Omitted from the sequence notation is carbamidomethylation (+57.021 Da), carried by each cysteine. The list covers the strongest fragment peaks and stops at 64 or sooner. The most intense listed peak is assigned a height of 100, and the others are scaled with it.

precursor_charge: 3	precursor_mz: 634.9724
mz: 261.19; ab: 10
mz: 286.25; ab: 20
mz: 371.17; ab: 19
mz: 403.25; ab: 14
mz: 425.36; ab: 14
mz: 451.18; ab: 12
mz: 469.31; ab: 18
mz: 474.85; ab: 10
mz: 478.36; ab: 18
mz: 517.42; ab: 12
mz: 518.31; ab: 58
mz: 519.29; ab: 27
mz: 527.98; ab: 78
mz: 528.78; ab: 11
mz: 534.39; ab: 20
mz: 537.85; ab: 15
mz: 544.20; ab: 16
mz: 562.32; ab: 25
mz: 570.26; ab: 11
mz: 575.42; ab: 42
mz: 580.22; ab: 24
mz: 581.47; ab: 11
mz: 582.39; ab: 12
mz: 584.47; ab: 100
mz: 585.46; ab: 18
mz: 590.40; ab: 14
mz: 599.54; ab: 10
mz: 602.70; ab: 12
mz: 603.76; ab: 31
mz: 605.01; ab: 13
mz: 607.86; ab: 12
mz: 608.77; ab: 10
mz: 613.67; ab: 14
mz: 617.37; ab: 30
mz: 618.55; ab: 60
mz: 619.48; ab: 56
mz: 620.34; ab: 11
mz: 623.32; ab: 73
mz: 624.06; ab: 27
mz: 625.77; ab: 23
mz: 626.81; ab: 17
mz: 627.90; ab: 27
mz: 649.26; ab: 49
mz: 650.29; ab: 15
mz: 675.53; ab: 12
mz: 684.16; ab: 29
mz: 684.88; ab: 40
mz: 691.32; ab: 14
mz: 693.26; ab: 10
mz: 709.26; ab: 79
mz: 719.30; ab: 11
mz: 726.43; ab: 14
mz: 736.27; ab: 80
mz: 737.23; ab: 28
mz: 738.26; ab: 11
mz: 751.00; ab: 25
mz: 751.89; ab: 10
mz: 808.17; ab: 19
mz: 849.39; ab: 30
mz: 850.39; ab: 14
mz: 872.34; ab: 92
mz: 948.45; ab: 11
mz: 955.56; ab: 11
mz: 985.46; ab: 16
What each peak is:
451.18,y3 +FER
736.27,y5 +ER
849.39,y6 +I
425.36,y6^2
527.98,b9^2
584.47,b10^2 +I
649.26,b11^2 +E
719.30,y5-17
575.42,b10-18^2
737.23,y5 M+1
850.39,y6 M+1
Best candidate: EQQAQQEDPIERFER
Confidence: 0.35
Next best: something unlisted (prob. 0.65)

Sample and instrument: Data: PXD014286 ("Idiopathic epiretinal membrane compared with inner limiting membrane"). The material is from Homo sapiens. Recorded for this sample: material: epiretinal membrane; clinical group: idiopathic epiretinal membrane. The digesting enzyme was trypsin. Acquired on Orbitrap Fusion with CID. Low-resolution MS/MS; allow 0.5 m/z on fragment masses.